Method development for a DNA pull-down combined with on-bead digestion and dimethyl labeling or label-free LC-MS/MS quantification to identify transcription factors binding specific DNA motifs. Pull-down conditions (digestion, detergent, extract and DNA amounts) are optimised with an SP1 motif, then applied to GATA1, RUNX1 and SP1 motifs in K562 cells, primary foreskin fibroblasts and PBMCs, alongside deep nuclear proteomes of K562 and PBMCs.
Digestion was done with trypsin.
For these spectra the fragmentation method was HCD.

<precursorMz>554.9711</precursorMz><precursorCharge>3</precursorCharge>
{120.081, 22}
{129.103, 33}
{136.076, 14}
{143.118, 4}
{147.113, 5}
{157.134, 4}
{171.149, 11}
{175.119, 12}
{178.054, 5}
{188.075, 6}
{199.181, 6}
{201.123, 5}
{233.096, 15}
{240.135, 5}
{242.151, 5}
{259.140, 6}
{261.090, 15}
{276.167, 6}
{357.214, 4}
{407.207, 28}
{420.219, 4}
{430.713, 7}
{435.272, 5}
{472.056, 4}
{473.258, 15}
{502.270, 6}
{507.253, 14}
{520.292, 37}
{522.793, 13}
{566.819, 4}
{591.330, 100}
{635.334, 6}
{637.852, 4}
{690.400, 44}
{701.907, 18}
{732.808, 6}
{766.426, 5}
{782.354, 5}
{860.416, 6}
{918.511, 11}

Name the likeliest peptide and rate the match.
{"MEKLDKDIVALMTR": 0.99}

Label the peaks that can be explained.
175.119 [y1], 276.167 [y2], 407.207 [y3], 520.292 [y4], 591.330 [y5], 690.400 [y6], 918.511 [y8], 701.907 [y12++], 766.426 [y13++], 261.090 [b2], 502.270 [b4], 860.416 [b7], 430.713 [b7++], 259.140 [y2-NH3], 233.096 [a2], 357.214 [KLD internal]

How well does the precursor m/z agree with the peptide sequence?
Expected m/z 554.9688; deviation +4.2 ppm.